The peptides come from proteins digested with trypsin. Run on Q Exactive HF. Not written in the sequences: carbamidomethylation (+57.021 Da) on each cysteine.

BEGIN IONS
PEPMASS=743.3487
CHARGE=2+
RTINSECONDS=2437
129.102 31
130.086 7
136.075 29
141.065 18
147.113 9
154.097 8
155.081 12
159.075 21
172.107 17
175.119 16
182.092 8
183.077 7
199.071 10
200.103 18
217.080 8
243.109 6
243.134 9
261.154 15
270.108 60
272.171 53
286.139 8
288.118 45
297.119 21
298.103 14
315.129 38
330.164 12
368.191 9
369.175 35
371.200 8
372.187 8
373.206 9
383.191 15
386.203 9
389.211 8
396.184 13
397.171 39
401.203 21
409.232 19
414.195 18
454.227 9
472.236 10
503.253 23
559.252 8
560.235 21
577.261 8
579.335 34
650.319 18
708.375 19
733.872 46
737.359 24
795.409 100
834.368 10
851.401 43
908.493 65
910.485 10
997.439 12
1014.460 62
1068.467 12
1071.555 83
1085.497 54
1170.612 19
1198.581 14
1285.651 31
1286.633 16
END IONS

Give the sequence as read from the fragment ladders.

Precursor: m/z 743.3487; charge: 2+; neutral mass: 1484.683 Da.

y ions, from the C-terminus, starting at water plus a proton (19.018):
y1 147.113: +128.095 = K
y2 261.154: +114.041 = N
y3 389.211: +128.057 = Q
y4 503.253: +114.042 = N
y5 650.319: +147.066 = F
y6 737.359: +87.040 = S
y7 851.401: +114.042 = N
y8 1014.460: +163.059 = Y
y9 1085.497: +71.037 = A
y10 1198.581: +113.084 = L/I
The whole peptide (MH+) lies 287.11 above the last y ion, matching possibly T + W (order not shown)

b series (read from the N-terminus; start 1.007, a proton):
b2 159.075: +158.068 = possibly A + S, or G + T (order not shown)
b3 288.118: +129.043 = E
b4 401.203: +113.085 = L/I
b5 472.236: +71.033 = A

Combined: <gap 158.068>ELAYNSFNQNK. These steps give only the mass of each gap. Mass does not tell L from I, so L stands for either.

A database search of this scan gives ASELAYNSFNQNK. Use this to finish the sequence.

The gap of 158.068 is AS, calculated 158.069.
The whole peptide comes to 1484.690 Da, against 1484.683 measured.

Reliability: 0.99
Peak annotations: 129.102 is y1-H2O; 130.086 is y1-NH3; 136.075 is imm Y; 141.065 is b2-H2O; 147.113 is y1; 159.075 is b2; 261.154 is y2; 270.108 is b3-H2O; 288.118 is b3; 330.164 is internal-SEL; 371.200 is y3-H2O; 372.187 is y3-NH3; 373.206 is a4; 383.191 is b4-H2O; 389.211 is y3; 401.203 is b4; 454.227 is b5-H2O; 472.236 is b5; 503.253 is y4; 650.319 is y5; 737.359 is y6; 834.368 is y7-NH3; 851.401 is y7; 997.439 is y8-NH3; 1014.460 is y8; 1068.467 is y9-NH3; 1085.497 is y9; 1198.581 is y10
Probable co-eluting peptide: QADVYISEGLHPR, charge 2, m/z 742.88; its peaks: 175.119 is y1; 200.103 is b2; 272.171 is y2; 315.129 is b3; 409.232 is y3; 414.195 is b4; 577.261 is b5; 579.335 is y5; 708.375 is y6; 795.409 is y7; 908.493 is y8; 1071.555 is y9; 1285.651 is y11